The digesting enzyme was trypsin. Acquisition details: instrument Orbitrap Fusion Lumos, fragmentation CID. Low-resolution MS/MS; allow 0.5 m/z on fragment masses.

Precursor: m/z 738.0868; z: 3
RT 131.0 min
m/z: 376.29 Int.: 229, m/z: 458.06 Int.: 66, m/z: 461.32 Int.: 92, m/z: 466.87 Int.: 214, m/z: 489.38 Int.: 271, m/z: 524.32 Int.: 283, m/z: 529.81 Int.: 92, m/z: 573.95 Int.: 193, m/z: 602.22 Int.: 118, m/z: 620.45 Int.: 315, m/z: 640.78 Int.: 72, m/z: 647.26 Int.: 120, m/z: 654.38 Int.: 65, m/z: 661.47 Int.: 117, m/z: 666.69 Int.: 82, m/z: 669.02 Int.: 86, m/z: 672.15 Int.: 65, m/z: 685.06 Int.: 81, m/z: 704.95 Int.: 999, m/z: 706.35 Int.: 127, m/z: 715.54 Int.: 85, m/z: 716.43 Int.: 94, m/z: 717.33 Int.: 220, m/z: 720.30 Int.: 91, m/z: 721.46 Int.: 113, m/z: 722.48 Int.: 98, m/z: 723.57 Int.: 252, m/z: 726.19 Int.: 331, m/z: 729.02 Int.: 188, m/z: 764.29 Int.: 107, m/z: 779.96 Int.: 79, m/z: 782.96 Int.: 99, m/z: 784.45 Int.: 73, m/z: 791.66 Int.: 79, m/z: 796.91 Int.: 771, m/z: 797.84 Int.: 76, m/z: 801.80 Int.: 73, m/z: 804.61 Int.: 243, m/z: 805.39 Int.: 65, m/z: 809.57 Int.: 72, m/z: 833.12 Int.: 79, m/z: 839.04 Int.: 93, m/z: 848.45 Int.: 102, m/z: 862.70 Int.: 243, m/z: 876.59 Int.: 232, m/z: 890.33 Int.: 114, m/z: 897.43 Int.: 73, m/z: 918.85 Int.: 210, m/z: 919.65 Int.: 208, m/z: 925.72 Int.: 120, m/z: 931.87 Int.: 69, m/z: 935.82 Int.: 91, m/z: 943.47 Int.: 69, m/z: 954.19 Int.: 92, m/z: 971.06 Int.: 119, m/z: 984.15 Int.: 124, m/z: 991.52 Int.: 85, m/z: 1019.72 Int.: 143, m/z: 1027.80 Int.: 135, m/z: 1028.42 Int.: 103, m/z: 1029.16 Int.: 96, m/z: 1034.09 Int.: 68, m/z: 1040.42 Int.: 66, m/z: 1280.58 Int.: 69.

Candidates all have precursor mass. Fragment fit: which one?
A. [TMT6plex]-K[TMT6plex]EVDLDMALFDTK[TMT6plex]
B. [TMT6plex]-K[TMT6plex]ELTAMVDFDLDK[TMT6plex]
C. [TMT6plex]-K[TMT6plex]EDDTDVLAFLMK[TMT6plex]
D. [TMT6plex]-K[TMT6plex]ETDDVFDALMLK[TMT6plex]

[TMT6plex]-K[TMT6plex]ETDDVFDALMLK[TMT6plex], listed as D.

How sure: 99%
Peak labels: b8++ 704.95; b10++ 796.91; y3 620.45; b5++ 524.32; y2 489.38; b11++ 862.70; y5 804.61; y1 376.29; b4++ 466.87; b6++ 573.95; b7++ 647.26; b2 716.43; y4-H2O 715.54; y9++ 640.78